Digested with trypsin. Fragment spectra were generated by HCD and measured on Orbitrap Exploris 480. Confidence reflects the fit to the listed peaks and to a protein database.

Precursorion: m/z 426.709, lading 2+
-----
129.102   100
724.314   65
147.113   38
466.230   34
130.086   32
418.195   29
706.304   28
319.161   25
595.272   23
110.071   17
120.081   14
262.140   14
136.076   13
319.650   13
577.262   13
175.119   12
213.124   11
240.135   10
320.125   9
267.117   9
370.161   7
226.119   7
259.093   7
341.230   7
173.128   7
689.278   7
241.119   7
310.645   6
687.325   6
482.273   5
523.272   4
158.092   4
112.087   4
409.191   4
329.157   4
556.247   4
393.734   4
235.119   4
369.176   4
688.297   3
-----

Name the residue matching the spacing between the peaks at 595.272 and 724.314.
The gap comes to 129.042. The residue that fits is glutamate (E), residue mass 129.043.

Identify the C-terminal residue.
Lysine (K)

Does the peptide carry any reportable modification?
The answer is no.

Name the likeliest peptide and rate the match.
KEEFGDK (prob. 0.99)

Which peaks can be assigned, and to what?
  120.081 imm. F
  129.102 y1-H2O
  130.086 y1-NH3
  147.113 y1
  240.135 b2-H2O
  241.119 b2-NH3
  259.093 internal-EE
  262.140 y2
  319.161 y3
  320.125 internal-FGD
  369.176 b3-H2O
  370.161 b3-NH3
  418.195 precursor-NH3²⁺
  466.230 y4
  577.262 y5-H2O
  595.272 y5
  688.297 b6-H2O
  689.278 b6-NH3
  706.304 b6
  724.314 y6

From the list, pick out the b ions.
b6.

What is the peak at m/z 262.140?
m/z 262.140 corresponds to y2, i.e. the last 2 residues (DK), charge 1+.